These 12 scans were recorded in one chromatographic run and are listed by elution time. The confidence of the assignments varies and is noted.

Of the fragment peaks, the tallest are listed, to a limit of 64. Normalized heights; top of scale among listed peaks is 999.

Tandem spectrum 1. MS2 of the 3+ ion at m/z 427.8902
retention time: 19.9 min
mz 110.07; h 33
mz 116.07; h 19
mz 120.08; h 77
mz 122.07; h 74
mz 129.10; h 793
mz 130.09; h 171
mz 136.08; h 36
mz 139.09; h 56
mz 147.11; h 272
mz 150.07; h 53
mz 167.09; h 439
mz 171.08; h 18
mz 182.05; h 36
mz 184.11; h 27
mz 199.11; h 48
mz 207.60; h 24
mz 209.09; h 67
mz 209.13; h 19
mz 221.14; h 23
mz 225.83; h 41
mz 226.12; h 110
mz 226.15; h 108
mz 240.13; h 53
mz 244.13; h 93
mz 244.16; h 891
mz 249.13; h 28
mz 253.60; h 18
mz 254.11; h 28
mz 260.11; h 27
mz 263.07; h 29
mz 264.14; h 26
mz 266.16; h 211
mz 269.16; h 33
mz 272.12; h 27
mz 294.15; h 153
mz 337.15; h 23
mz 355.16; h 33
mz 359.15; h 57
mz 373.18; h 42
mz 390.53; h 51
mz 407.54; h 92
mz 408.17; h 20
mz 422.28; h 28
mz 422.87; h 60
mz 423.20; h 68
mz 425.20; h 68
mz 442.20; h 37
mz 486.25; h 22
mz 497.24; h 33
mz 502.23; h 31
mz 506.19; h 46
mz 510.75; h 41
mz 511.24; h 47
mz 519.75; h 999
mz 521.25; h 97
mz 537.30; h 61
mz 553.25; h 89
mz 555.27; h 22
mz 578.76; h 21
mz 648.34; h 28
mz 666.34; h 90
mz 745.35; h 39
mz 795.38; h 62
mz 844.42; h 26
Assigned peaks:
147.11 → y1 +K
244.16 → y2 +P
425.20 → b3 +(cam)-HVM
553.25 → b4 +Q
666.34 → b5 +L
795.38 → b6 +E
519.75 → b8 2+ +KD
129.10 → y1-H2O
130.09 → y1-NH3
226.15 → y2-H2O
510.75 → b8-H2O 2+
511.24 → b8-NH3 2+
167.09 → a1
266.16 → a2
244.13 → int(KD)
260.11 → int(MQ)
486.25 → int(LEKD)
502.23 → int(MQLE)
110.07 → imm. H
Peptide call: (cam)-HVMQLEKDPK, probability 55%; alternatively H(cam)VMQLEKDPK, probability 20%
These differ only in where the modification sits.
Observed mass: 1280.649 Da

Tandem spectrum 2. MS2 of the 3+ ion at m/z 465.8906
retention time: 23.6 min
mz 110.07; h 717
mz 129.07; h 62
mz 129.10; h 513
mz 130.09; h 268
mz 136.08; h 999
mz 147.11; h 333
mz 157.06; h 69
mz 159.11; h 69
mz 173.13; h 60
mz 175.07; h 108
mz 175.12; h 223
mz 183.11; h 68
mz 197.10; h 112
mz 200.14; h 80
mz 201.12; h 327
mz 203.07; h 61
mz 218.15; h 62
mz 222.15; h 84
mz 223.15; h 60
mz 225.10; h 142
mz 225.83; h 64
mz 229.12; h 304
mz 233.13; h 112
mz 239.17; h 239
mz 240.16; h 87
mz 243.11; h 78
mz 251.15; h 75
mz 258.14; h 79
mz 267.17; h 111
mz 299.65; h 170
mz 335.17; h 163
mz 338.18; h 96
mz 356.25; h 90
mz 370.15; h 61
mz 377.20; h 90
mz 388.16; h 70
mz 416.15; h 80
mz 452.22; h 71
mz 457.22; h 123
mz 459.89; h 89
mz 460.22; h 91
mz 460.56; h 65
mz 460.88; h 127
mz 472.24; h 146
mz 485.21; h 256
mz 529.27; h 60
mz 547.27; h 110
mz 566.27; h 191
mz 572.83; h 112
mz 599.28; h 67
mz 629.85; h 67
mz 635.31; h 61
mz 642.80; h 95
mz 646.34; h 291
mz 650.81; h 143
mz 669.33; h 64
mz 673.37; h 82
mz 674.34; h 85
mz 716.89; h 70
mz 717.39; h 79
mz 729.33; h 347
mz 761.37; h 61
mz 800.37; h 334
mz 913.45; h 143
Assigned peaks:
147.11 → y1 +K
377.20 → y3 +TE
674.34 → y6 +D(-h2o)SL
761.37 → y7 +S
258.14 → b2 +KE
472.24 → b4 +VD
635.31 → b5 +Y
129.10 → y1-H2O
130.09 → y1-NH3
459.89 → precursor-H2O 3+
460.22 → precursor-NH3 3+
136.08 → imm. Y
Peptide call: KEVDYSD(-h2o)SLTEK, probability 30%; alternatively KEVDYSDS(-h2o)LTEK, probability 25%; alternatively KEVDYS(-h2o)DSLTEK, probability 10%
These differ only in where the modification sits.
Observed mass: 1394.650 Da

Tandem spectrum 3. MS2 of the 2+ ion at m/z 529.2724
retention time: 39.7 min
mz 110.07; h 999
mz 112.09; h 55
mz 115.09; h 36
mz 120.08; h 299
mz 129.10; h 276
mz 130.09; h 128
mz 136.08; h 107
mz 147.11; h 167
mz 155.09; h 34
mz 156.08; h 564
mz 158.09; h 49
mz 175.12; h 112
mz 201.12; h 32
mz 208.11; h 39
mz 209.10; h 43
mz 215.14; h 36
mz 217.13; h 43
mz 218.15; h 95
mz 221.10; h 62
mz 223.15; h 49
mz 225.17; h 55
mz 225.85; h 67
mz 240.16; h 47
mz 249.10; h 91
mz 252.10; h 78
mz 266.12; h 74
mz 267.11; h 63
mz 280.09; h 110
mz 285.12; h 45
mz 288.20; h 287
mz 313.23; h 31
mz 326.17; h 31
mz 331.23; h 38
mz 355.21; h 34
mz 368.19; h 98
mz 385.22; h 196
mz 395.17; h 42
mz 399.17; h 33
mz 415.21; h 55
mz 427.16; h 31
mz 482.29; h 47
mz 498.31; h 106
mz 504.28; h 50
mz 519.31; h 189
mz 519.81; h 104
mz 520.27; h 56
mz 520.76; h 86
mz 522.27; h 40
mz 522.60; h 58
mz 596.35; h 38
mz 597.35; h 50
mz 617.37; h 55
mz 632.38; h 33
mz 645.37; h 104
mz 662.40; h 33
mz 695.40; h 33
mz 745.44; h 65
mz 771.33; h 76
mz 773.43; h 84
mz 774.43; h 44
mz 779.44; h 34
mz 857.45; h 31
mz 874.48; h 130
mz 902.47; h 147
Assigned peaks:
156.08 → y1 +H
285.12 → y2 +E
385.22 → b3 +RLD
498.31 → b4 +L
645.37 → b5 +F
773.43 → b6 +Q
902.47 → b7 +E
267.11 → y2-H2O
395.17 → y3-H2O
771.33 → y6-NH3
368.19 → b3-NH3
617.37 → a5
745.44 → a6
874.48 → a7
520.27 → precursor-H2O 2+
520.76 → precursor-NH3 2+
110.07 → imm. H
112.09 → imm. R-NH3
120.08 → imm. F
Peptide call: RLDLFQEH, probability 98%
Precursor error: -4.7 ppm
Source protein: Protein polybromo-1 (PBRM1, Q86U86)
Residues: 836-843
Observed mass: 1056.530 Da
Cleavage: one end was not made by the enzyme
Order not fixed by the main ion series: R1-D3

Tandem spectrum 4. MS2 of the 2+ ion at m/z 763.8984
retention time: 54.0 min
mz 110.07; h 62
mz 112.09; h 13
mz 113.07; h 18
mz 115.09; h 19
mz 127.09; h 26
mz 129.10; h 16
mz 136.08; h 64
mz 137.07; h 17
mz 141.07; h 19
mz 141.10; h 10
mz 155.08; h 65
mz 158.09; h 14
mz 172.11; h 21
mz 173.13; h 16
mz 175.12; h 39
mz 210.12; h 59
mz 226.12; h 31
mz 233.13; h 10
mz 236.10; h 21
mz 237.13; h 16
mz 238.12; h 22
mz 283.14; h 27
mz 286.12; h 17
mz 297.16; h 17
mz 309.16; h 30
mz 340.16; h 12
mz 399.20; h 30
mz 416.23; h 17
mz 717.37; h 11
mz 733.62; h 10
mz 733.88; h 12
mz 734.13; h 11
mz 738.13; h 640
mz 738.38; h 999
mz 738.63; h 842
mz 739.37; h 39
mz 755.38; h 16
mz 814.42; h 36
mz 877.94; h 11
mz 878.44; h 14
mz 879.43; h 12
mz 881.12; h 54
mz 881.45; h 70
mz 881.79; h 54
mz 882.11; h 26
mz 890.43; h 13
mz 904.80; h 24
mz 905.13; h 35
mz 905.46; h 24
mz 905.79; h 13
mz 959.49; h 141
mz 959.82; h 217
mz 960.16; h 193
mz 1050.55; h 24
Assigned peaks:
175.12 → y1 +R
416.23 → y4 +PGS
717.37 → y7 +GML
814.42 → y8 +P
155.08 → b2 +PG
226.12 → b3 +A
297.16 → b4 +A
158.09 → y1-NH3
399.20 → y4-NH3
1050.55 → y10-NH3
137.07 → b2-H2O
127.09 → a2
755.38 → precursor-NH3 2+
112.09 → imm. R-NH3
136.08 → imm. Y
Peptide call: PGAAYPRPGMLPGSR, probability 90%
Precursor error: -0.1 ppm
Source protein: SWI/SNF-related matrix-associated actin-dependent regulator of chromatin subfamily D member 1 (SMARCD1, Q96GM5)
Residues: 54-68
Observed mass: 1525.782 Da
Cleavage: one end was not made by the enzyme
Order not fixed by the main ion series: P1-G2, Y5-R7, G9-L11, P12-S14

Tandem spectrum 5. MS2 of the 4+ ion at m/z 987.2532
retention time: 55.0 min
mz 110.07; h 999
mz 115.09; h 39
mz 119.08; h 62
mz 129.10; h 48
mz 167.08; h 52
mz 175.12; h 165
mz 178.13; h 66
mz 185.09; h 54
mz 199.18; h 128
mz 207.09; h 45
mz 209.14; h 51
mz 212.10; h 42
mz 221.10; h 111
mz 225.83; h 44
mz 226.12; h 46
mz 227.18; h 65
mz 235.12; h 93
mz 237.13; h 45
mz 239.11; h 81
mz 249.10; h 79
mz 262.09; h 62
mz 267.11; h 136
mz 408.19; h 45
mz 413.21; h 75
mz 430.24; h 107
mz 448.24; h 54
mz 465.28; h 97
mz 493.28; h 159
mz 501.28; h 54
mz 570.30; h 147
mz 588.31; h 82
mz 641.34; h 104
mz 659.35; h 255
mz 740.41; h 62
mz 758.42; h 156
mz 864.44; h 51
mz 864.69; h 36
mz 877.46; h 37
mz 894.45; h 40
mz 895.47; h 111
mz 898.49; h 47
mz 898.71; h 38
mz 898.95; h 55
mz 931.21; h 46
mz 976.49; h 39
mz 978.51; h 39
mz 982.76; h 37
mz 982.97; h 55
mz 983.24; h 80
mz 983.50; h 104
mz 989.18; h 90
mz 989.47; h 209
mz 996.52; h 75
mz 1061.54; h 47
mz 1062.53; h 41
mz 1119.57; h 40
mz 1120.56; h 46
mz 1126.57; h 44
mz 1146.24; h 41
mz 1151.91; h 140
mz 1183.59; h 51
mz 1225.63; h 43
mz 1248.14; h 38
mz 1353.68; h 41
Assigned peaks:
175.12 → y1 +R
430.24 → y4 +PAS
501.28 → y5 +A
588.31 → y6 +S
659.35 → y7 +A
758.42 → y8 +V
895.47 → y9 +H
448.24 → y9 2+
996.52 → y10 +T
1225.63 → y12 +TQ
1353.68 → y13 +Q
1061.54 → y29 3+
1119.57 → y31 3+ +SS
1151.91 → y32 3+ +P
227.18 → b2 +LI
493.28 → b4 +EH
1062.53 → b19 2+
1183.59 → b21 2+ +IE
413.21 → y4-NH3
570.30 → y6-H2O
641.34 → y7-H2O
740.41 → y8-H2O
877.46 → y9-H2O
978.51 → y10-H2O
199.18 → a2
465.28 → a4
982.76 → precursor-H2O 4+
167.08 → int(PS-H2O)
185.09 → int(PS)
207.09 → int(S(-h2o)H)
209.14 → int(HV-CO)
221.10 → int(TH-H2O)
226.12 → int(PQ)
235.12 → int(HP)
237.13 → int(HV)
239.11 → int(TH)
249.10 → int(EH-H2O)
267.11 → int(EH)
110.07 → imm. H
Peptide call: LIEHPSSS(-h2o)HQMLSEIRPQAIEQVQTQTHVASAPASR, probability 5%; alternatively LIEHPS(-h2o)SSHQMLSEIRPQAIEQVQTQTHVASAPASR, probability 5%; alternatively LIEHPSS(-h2o)SHQMLSEIRPQAIEQVQTQTHVASAPASR, probability 5%; alternatively LIEHPSSSHQMLS(-h2o)EIRPQAIEQVQTQTHVASAPASR, probability 5%
These differ only in where the modification sits.
Observed mass: 3944.984 Da

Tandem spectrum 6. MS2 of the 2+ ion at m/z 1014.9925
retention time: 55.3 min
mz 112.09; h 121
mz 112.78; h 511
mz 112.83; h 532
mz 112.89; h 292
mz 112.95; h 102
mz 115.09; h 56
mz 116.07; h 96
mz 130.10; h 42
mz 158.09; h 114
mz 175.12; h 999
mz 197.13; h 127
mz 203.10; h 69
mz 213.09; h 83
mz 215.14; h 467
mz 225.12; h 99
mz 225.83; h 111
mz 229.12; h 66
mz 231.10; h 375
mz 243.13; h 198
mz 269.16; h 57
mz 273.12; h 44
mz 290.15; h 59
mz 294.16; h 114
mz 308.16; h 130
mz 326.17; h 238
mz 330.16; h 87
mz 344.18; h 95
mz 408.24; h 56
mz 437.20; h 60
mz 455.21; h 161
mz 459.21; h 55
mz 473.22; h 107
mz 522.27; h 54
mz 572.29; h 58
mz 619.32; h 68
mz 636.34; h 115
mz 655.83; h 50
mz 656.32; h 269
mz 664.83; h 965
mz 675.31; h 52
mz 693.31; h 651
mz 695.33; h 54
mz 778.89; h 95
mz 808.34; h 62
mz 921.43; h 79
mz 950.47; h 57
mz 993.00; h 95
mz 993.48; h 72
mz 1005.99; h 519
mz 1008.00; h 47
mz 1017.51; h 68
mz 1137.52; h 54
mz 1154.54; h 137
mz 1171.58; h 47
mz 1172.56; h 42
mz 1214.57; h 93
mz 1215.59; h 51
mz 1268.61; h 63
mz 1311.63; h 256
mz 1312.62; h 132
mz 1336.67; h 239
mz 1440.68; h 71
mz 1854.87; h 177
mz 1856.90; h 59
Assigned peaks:
175.12 → y1 +R
290.15 → y2 +D
693.31 → y6
808.34 → y7 +D
921.43 → y8 +L
664.83 → y12 2+
778.89 → y14 2+ +VE
950.47 → y17 2+ +ITE
243.13 → b2 +EI
344.18 → b3 +T
473.22 → b4 +E
572.29 → b5 +V
1336.67 → b12
1854.87 → b17
158.09 → y1-NH3
273.12 → y2-NH3
675.31 → y6-H2O
1214.57 → y11-NH3
1311.63 → y12-NH3
655.83 → y12-H2O 2+
656.32 → y12-NH3 2+
1440.68 → y13-NH3
225.12 → b2-H2O
326.17 → b3-H2O
455.21 → b4-H2O
215.14 → a2
1005.99 → precursor-H2O 2+
203.10 → int(TE-CO)
213.09 → int(TE-H2O)
229.12 → int(EV)
231.10 → int(TE)
330.16 → int(TEV)
408.24 → int(PPGR)
459.21 → int(TEVE)
636.34 → int(PPGRLD)
112.09 → imm. R-NH3
Peptide call: EITEVEPPGRLDSSTQDR, probability 99%
Precursor error: -2.7 ppm
Source protein: Bromodomain-containing protein 7 (BRD7, Q9NPI1)
Residues: 500-517
Observed mass: 2027.970 Da
Cleavage: one end was not made by the enzyme
Order not fixed by the main ion series: P7-R10, S13-Q16

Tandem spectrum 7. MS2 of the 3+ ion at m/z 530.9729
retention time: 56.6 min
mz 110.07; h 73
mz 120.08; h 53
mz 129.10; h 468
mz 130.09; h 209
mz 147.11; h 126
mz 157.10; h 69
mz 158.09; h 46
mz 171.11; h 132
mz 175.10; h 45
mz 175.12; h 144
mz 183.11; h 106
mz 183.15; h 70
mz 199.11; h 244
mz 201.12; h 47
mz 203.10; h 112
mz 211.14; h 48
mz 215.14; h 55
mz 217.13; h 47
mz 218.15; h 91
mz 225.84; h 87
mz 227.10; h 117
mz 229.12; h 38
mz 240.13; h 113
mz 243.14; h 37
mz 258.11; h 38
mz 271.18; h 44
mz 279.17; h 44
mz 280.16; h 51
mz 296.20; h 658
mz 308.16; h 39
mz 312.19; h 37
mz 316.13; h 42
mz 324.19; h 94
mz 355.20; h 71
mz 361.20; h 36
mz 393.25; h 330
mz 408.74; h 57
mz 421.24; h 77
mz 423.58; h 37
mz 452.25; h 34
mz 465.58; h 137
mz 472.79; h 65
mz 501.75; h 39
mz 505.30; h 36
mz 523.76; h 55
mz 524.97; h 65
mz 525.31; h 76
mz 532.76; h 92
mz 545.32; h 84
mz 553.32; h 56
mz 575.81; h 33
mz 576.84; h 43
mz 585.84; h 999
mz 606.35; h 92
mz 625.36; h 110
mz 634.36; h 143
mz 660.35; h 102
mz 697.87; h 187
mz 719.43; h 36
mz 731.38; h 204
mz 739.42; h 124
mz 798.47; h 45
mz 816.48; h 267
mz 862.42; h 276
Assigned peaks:
147.11 → y1 +K
218.15 → y2 +A
505.30 → y5 +SSL
606.35 → y6 +T
719.43 → y7 +L
816.48 → y8 +P
408.74 → y8 2+
472.79 → y9 2+ +K
585.84 → y11 2+ +PE
634.36 → y12 2+ +P
739.42 → y14 2+ +D(-h2o)L
324.19 → b3 +LD(-h2o)L
421.24 → b4 +P
129.10 → y1-H2O
130.09 → y1-NH3
201.12 → y2-NH3
798.47 → y8-H2O
576.84 → y11-H2O 2+
625.36 → y12-H2O 2+
183.11 → a2
296.20 → a3
393.25 → a4
524.97 → precursor-H2O 3+
525.31 → precursor-NH3 3+
183.15 → int(LP-CO)
199.11 → int(PE-CO)
211.14 → int(LP)
215.14 → int(LT)
227.10 → int(PE)
308.16 → int(D(-h2o)LP)
312.19 → int(PLT)
355.20 → int(PEK)
452.25 → int(PPEK)
Peptide call: LD(-h2o)LPPEKPLTSSLAK, probability 70%
Observed mass: 1589.897 Da

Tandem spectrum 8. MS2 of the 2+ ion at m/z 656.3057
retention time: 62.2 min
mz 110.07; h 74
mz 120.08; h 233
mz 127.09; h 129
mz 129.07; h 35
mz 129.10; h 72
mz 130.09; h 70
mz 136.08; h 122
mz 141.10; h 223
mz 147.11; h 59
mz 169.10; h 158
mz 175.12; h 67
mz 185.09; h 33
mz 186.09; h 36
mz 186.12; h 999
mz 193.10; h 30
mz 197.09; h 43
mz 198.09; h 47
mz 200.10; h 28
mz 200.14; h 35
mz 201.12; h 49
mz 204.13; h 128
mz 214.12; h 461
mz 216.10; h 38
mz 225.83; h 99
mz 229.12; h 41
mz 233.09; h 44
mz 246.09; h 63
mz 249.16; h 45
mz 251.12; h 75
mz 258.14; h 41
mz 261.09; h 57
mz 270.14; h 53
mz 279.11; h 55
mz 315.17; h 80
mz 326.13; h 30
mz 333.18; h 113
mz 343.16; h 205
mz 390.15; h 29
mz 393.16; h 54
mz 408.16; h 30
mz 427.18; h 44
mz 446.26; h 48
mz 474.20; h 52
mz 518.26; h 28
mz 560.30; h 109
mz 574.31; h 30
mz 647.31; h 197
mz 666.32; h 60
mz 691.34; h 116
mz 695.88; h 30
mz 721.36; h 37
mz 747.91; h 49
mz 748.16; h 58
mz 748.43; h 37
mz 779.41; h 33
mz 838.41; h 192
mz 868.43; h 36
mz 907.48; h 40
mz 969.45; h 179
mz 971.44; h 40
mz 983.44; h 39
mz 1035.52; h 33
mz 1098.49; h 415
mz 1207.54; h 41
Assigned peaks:
147.11 → y1 +K
333.18 → y2 +E(cam)
446.26 → y3 +I
560.30 → y4 +N
691.34 → y5 +M
838.41 → y6 +F
969.45 → y7 +M
1098.49 → y8 +E
214.12 → b2 +NV
343.16 → b3 +E
474.20 → b4 +M
129.10 → y1-H2O
130.09 → y1-NH3
197.09 → b2-NH3
326.13 → b3-NH3
186.12 → a2
315.17 → a3
201.12 → int(VE-CO)
229.12 → int(VE)
233.09 → int(EM-CO)
246.09 → int(MN)
251.12 → int(MF-CO)
261.09 → int(EM)
279.11 → int(MF)
390.15 → int(EMF-H2O)
393.16 → int(FMN)
408.16 → int(EMF)
120.08 → imm. F
Peptide call: NVEMFMNIE(cam)K, probability 70%; alternatively NVEMFMNIEK(cam), probability 5%
These differ only in where the modification sits.
Observed mass: 1310.597 Da

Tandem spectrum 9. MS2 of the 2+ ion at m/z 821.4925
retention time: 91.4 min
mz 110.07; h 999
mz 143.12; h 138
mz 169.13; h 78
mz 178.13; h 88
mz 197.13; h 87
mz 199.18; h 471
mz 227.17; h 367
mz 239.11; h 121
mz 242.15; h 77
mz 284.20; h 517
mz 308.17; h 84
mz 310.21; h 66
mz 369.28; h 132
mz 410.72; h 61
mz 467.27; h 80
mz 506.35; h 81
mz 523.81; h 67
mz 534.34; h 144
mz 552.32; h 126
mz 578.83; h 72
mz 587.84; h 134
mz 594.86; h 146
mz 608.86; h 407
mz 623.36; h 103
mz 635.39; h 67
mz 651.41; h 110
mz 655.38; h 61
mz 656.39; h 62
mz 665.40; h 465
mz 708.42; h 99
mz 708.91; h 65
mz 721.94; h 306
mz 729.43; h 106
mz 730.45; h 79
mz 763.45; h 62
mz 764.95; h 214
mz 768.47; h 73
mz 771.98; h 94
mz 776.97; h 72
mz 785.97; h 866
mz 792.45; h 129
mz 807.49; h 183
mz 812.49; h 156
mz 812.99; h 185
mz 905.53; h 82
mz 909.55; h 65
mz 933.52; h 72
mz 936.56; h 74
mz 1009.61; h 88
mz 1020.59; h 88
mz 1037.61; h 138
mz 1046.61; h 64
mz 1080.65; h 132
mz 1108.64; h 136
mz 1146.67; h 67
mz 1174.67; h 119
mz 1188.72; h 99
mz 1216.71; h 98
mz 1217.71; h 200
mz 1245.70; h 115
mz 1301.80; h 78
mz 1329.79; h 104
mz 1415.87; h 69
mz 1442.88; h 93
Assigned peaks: none
Peptide call: unknown
Observed mass: 1640.970 Da

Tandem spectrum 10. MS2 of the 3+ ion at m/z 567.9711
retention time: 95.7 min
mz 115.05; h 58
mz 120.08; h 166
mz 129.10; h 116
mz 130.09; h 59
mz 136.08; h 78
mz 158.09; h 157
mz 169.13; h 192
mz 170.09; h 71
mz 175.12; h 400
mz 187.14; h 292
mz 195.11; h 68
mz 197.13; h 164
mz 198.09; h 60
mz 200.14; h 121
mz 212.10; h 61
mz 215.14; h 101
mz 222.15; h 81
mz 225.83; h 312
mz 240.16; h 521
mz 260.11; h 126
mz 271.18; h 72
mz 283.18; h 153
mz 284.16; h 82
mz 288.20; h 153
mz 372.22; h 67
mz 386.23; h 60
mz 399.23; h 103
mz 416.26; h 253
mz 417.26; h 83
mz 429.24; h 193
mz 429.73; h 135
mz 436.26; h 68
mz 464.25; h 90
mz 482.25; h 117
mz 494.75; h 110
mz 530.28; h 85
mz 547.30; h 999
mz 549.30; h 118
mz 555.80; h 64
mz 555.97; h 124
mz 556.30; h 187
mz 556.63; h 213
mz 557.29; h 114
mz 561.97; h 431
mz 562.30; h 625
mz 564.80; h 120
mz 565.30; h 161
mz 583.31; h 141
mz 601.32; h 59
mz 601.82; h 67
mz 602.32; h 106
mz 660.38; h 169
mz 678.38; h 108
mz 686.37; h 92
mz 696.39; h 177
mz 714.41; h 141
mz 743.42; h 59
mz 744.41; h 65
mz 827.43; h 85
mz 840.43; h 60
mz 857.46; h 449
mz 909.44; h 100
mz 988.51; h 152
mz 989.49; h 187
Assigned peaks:
175.12 → y1 +R
288.20 → y2 +L
416.26 → y3 +Q
547.30 → y4 +M
660.38 → y5 +I
429.73 → y7 2+ +N(-nh3)T
989.49 → y8 +M
602.32 → y10 2+ +TL
158.09 → y1-NH3
271.18 → y2-NH3
399.23 → y3-NH3
530.28 → y4-NH3
743.42 → y6-H2O
744.41 → y6-NH3
372.22 → y6-H2O 2+
840.43 → y7-H2O
561.97 → precursor-H2O 3+
562.30 → precursor-NH3 3+
115.05 → int(GG)
187.14 → int(TL-CO)
197.13 → int(TL-H2O)
200.14 → int(AK)
215.14 → int(TL)
260.11 → int(MQ)
Peptide call: GKGGAKTLMN(-nh3)TIMQLR, probability 30%
Observed mass: 1700.891 Da

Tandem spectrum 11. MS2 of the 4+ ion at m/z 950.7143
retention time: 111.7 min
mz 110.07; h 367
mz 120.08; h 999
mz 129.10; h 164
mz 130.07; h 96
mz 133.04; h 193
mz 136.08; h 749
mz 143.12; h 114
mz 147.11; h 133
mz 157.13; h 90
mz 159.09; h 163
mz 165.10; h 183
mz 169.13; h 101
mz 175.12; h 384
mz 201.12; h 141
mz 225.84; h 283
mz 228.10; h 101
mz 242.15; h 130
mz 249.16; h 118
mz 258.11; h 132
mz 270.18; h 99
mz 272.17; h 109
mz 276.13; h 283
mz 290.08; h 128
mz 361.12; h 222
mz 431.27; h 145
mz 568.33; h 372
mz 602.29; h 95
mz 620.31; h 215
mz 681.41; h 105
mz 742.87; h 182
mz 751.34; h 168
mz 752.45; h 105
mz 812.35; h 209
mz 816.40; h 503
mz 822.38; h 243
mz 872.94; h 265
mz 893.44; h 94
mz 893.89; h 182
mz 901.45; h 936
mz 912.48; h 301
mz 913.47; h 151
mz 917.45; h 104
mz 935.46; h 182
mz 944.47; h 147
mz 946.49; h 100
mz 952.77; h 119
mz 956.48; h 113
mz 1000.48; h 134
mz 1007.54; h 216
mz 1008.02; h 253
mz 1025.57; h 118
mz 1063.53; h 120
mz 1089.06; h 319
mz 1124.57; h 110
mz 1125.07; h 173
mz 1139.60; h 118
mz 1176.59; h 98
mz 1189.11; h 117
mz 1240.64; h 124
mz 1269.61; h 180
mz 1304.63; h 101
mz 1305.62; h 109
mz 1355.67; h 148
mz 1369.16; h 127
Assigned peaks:
175.12 → y1 +R
431.27 → y3 +AK(cam)
568.33 → y4 +H
681.41 → y5 +I
752.45 → y6 +A
912.48 → y7 +C(cam)
1025.57 → y8 +L
1139.60 → y9 +N
1240.64 → y10 +T
1355.67 → y11 +D
742.87 → y12 2+ +E
816.40 → y13 2+ +F
872.94 → y14 2+ +L
901.45 → y15 2+ +G
1007.54 → y17 2+ +LV
1089.06 → y18 2+ +Y
1124.57 → y19 2+ +A
1189.11 → y20 2+ +E
1304.63 → y22 2+ +AC(cam)
1369.16 → y23 2+ +E
276.13 → b2 +FQ
620.31 → b6
751.34 → b7 +M
822.38 → b8 +A
935.46 → b9 +L
1063.53 → b10 +Q
602.29 → b6-H2O
917.45 → b9-H2O
242.15 → int(LQ)
258.11 → int(QE)
270.18 → int(LVG)
290.08 → int(C(cam)E)
361.12 → int(EAC(cam))
110.07 → imm. H
120.08 → imm. F
133.04 → imm. C(cam)
136.08 → imm. Y
1125.07 → y19 2+ M+1
Peptide call: FQSSAVMALQEAC(cam)EAYLVGLFEDTNLC(cam)AIHAK(cam)R, probability 35%
Observed mass: 3798.828 Da

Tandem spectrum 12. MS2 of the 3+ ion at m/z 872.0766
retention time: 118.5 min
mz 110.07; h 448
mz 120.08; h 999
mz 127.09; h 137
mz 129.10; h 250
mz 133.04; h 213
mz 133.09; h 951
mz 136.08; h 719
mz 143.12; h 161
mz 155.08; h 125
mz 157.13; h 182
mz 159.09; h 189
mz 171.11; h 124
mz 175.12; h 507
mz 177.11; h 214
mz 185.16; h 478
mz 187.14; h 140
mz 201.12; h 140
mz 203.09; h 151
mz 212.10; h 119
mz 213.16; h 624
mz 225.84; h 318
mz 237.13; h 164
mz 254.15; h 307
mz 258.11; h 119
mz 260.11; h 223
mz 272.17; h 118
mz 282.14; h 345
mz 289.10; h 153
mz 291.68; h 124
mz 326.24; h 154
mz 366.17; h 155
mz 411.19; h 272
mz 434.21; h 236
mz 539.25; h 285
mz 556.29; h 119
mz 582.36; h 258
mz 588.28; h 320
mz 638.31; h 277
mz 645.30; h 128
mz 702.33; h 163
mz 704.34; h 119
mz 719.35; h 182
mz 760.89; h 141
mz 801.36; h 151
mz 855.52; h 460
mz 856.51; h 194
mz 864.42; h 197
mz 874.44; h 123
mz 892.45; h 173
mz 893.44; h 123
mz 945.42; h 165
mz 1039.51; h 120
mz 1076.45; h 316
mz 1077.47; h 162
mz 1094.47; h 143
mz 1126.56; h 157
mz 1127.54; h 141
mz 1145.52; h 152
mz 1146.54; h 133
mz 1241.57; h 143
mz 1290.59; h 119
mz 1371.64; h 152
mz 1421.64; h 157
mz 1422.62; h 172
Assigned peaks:
175.12 → y1 +R
556.29 → y4 +FAY
719.35 → y5 +Y
1094.47 → y8 +MED
1290.59 → y10 +T(-h2o)I
1421.64 → y11 +M
801.36 → y19 3+
213.16 → b2 +VL
326.24 → b3 +L
892.45 → b7
702.33 → y5-NH3
945.42 → y7-H2O
1076.45 → y8-H2O
874.44 → b7-H2O
185.16 → a2
120.08 → imm. F
133.04 → imm. C(cam)
136.08 → imm. Y
Peptide call: VLLFC(cam)QMTSLMT(-h2o)IMEDYFAYR, probability 25%; alternatively VLLFC(cam)QMTSLMTIMED(-h2o)YFAYR, probability 5%
These differ only in where the modification sits.
Observed mass: 2613.208 Da

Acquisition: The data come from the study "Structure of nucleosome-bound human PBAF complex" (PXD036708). The sample was prepared from Homo sapiens. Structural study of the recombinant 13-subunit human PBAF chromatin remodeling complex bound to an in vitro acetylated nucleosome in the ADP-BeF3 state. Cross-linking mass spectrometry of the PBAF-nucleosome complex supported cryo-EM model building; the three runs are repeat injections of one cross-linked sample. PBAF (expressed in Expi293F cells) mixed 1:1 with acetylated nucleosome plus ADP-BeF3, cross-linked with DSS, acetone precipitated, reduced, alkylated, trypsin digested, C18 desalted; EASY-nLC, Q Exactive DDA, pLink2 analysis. Sample conditions: strain: Expi293F; material: purified recombinant PBAF complex bound to acetylated nucleosome; treatment: DSS cross-linking with ADP-BeF3. Digestion was done with trypsin. Spectra from Q Exactive, fragmentation method HCD.